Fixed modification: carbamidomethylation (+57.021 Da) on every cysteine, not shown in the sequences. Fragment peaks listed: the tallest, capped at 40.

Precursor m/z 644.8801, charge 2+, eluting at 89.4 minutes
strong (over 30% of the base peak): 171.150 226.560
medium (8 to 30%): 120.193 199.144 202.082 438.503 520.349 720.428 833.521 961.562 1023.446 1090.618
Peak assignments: 520.35: y4 | 720.43: y6 +AE | 833.52: y7 +I | 961.56: y8 +Q | 1090.62: y9 +E | 199.14: b2 +VV | 171.15: a2
Ranked matches:
* VVEQIAEIFLK | 0.99
Mods: none; Formula: C61H101N13O17; Monoisotopic mass: 1287.7438 Da; Precursor mass error: +1.4 ppm; Intensity explained: 52%; Cleavages seen: 5 of 10; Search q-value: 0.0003; Precursor neutral mass: 1287.746 Da

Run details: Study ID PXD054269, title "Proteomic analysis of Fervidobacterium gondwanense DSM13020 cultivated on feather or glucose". Taxonomy: Fervidobacterium gondwanense DSM 13020. Recorded for this sample: strain: DSM 13020; genome: CP126501. Proteins were cut into peptides with trypsin. Spectrometer: Orbitrap Exploris 480.